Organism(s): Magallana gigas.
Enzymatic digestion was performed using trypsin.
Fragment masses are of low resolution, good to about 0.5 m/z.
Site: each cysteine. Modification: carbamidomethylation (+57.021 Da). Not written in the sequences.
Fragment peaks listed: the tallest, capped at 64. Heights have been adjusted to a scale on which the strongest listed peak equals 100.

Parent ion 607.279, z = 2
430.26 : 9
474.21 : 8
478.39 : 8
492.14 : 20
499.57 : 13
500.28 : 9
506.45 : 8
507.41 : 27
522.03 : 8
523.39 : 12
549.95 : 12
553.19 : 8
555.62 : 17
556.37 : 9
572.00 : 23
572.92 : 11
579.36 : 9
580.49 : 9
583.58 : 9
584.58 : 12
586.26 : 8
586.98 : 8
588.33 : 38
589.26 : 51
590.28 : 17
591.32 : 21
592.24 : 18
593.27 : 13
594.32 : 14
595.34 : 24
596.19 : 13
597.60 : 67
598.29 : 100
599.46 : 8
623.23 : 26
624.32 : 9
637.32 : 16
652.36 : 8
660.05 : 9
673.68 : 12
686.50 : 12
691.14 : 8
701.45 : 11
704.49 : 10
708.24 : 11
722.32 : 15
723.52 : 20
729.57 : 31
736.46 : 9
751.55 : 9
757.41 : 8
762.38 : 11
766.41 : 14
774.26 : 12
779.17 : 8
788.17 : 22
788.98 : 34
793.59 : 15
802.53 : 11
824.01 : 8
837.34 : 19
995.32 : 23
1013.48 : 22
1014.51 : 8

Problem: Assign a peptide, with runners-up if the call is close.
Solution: AFSADVMDTTR [high]

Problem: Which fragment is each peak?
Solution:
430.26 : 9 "unknown"
474.21 : 8 "unknown"
478.39 : 8 "unknown"
492.14 : 20 "b5 or y4"
499.57 : 13 "unknown"
500.28 : 9 "unknown"
506.45 : 8 "unknown"
507.41 : 27 "unknown"
522.03 : 8 "unknown"
523.39 : 12 "unknown"
549.95 : 12 "unknown"
553.19 : 8 "unknown"
555.62 : 17 "unknown"
556.37 : 9 "unknown"
572.00 : 23 "unknown"
572.92 : 11 "unknown"
579.36 : 9 "unknown"
580.49 : 9 "unknown"
583.58 : 9 "unknown"
584.58 : 12 "unknown"
586.26 : 8 "unknown"
586.98 : 8 "unknown"
588.33 : 38 "unknown"
589.26 : 51 "unknown"
590.28 : 17 "unknown"
591.32 : 21 "b6"
592.24 : 18 "unknown"
593.27 : 13 "unknown"
594.32 : 14 "unknown"
595.34 : 24 "unknown"
596.19 : 13 "unknown"
597.60 : 67 "unknown"
598.29 : 100 "precursor-18^2"
599.46 : 8 "unknown"
623.23 : 26 "y5"
624.32 : 9 "y5 13C"
637.32 : 16 "unknown"
652.36 : 8 "unknown"
660.05 : 9 "unknown"
673.68 : 12 "unknown"
686.50 : 12 "unknown"
691.14 : 8 "unknown"
701.45 : 11 "unknown"
704.49 : 10 "unknown"
708.24 : 11 "unknown"
722.32 : 15 "y6 or b7"
723.52 : 20 "unknown"
729.57 : 31 "unknown"
736.46 : 9 "unknown"
751.55 : 9 "unknown"
757.41 : 8 "unknown"
762.38 : 11 "unknown"
766.41 : 14 "unknown"
774.26 : 12 "unknown"
779.17 : 8 "unknown"
788.17 : 22 "unknown"
788.98 : 34 "unknown"
793.59 : 15 "unknown"
802.53 : 11 "unknown"
824.01 : 8 "unknown"
837.34 : 19 "y7 or b8"
995.32 : 23 "y9"
1013.48 : 22 "unknown"
1014.51 : 8 "unknown"

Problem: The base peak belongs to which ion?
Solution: The m/z 598.29 peak is precursor-18^2, meaning the whole peptide after loss of water.

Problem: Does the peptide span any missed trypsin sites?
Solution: Zero.

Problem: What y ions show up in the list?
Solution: y5 and y9.

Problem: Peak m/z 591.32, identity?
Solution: The peak at m/z 591.32 is assigned to b6, which represents the first 6 residues (AFSADV), charge 1+.